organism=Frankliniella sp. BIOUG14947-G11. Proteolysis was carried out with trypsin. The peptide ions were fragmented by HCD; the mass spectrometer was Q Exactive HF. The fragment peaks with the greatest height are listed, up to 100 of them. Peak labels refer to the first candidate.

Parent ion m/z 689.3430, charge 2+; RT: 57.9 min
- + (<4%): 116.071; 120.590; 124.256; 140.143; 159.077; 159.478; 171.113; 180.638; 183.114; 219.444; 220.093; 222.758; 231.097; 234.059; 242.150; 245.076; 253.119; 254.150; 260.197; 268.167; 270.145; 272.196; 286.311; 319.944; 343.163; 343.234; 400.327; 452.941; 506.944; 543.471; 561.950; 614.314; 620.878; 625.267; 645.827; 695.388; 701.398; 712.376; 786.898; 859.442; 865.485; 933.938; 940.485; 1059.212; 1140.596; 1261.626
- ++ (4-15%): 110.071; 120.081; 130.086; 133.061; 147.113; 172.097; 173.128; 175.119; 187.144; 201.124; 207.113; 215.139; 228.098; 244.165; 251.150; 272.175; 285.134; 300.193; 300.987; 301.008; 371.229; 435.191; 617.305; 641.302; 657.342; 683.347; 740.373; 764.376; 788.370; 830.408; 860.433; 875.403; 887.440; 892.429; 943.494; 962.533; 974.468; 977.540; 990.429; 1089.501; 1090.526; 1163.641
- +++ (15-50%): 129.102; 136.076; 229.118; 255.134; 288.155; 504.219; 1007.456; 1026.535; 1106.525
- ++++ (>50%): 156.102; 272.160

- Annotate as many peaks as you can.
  [(133.06, "y1"), (220.09, "y2"), (504.22, "y4"), (617.31, "y5"), (764.38, "y6"), (892.43, "y7"), (1007.46, "y8"), (1106.53, "y9"), (272.16, "b2"), (371.23, "b3"), (614.31, "b5"), (875.40, "y7-NH3"), (990.43, "y8-NH3"), (1089.50, "y9-NH3"), (254.15, "b2-H2O"), (255.13, "b2-NH3"), (244.17, "a2"), (343.23, "a3"), (343.16, "int VDQ"), (110.07, "imm(H)"), (120.08, "imm(F)")]

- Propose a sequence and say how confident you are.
  AK[Lactyl]VDQFLHFSN (90%)

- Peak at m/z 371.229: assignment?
  The signal at m/z 371.229 corresponds to b3, namely the first 3 residues (AKV), charge 1+.

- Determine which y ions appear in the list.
  y1, y2, y4, y5, y6, y7, y8 and y9.